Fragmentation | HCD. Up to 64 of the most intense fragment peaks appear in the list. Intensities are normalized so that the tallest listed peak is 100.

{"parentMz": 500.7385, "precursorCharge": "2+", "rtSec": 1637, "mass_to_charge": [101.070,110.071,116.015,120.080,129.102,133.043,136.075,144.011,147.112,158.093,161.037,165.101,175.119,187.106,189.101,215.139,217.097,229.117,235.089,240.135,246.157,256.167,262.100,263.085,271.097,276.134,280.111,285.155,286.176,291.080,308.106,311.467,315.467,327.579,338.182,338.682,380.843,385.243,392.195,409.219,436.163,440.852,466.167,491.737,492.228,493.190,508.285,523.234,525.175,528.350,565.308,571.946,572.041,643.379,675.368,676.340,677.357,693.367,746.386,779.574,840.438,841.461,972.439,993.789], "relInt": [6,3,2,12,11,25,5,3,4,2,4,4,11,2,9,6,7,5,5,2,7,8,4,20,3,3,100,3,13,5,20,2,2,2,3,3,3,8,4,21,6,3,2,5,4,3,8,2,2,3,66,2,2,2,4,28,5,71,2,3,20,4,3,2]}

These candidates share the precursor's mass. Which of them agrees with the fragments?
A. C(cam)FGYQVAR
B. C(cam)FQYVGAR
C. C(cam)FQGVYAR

Candidate C. Matched b and y ions per candidate: 5 for A, 7 for B and 10 for C.

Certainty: almost certain, 99%
Fragment matches: {"101.070": "Imm-Q", "120.080": "Imm-F", "133.043": "a1", "136.075": "Imm-Y", "158.093": "y1-NH3", "175.119": "y1", "246.157": "y2", "276.134": "int FQ", "280.111": "a2", "285.155": "int QGV", "308.106": "b2", "392.195": "y3-NH3", "409.219": "y3", "436.163": "b3", "491.737": "p-H2O++", "492.228": "p-NH3++", "493.190": "b4", "508.285": "y4", "565.308": "y5", "676.340": "y6-NH3", "693.367": "y6", "840.438": "y7"}